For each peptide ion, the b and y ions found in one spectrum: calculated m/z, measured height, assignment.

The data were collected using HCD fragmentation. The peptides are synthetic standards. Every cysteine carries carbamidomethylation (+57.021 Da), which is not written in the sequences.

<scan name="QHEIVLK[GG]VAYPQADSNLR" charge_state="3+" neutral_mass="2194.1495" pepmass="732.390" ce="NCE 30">
<peaks>
<p mass="175.119" height="40" assignment="y1"/>
<p mass="266.125" height="70" assignment="b2"/>
<p mass="288.203" height="10" assignment="y2"/>
<p mass="395.167" height="90" assignment="b3"/>
<p mass="450.730" height="360" assignment="y8++"/>
<p mass="481.775" height="20" assignment="b7++"/>
<p mass="489.278" height="150" assignment="y4"/>
<p mass="531.309" height="20" assignment="b8++"/>
<p mass="532.262" height="90" assignment="y9++"/>
<p mass="604.305" height="70" assignment="y5"/>
<p mass="607.320" height="110" assignment="b5"/>
<p mass="675.342" height="180" assignment="y6"/>
<p mass="720.404" height="140" assignment="b6"/>
<p mass="803.401" height="130" assignment="y7"/>
<p mass="900.453" height="999" assignment="y8"/>
<p mass="962.542" height="20" assignment="b7"/>
<p mass="1061.610" height="10" assignment="b8"/>
<p mass="1063.517" height="180" assignment="y9"/>
<p mass="1134.554" height="170" assignment="y10"/>
<p mass="1233.622" height="70" assignment="y11"/>
</peaks>
</scan>

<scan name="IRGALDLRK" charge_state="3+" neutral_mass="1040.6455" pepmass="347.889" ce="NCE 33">
<peaks>
<p mass="147.113" height="120" assignment="y1"/>
<p mass="164.111" height="20" assignment="b3++"/>
<p mass="199.629" height="10" assignment="b4++"/>
<p mass="208.653" height="310" assignment="y3++"/>
<p mass="266.166" height="30" assignment="y4++"/>
<p mass="270.192" height="190" assignment="b2"/>
<p mass="303.214" height="240" assignment="y2"/>
<p mass="322.708" height="10" assignment="y5++"/>
<p mass="327.214" height="280" assignment="b3"/>
<p mass="398.251" height="999" assignment="b4"/>
<p mass="416.298" height="599" assignment="y3"/>
<p mass="448.277" height="10" assignment="b8++"/>
<p mass="464.788" height="30" assignment="y8++"/>
<p mass="511.335" height="110" assignment="b5"/>
<p mass="531.325" height="470" assignment="y4"/>
<p mass="626.362" height="270" assignment="b6"/>
<p mass="644.409" height="40" assignment="y5"/>
</peaks>
</scan>

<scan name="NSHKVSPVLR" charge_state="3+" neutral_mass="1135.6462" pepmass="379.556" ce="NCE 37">
<peaks>
<p mass="175.119" height="789" assignment="y1"/>
<p mass="202.082" height="30" assignment="b2"/>
<p mass="242.666" height="350" assignment="y4++"/>
<p mass="288.203" height="769" assignment="y2"/>
<p mass="339.141" height="100" assignment="b3"/>
<p mass="387.271" height="759" assignment="y3"/>
<p mass="467.236" height="50" assignment="b4"/>
<p mass="484.324" height="999" assignment="y4"/>
<p mass="566.305" height="40" assignment="b5"/>
<p mass="571.356" height="509" assignment="y5"/>
<p mass="670.425" height="370" assignment="y6"/>
<p mass="798.520" height="210" assignment="y7"/>
</peaks>
</scan>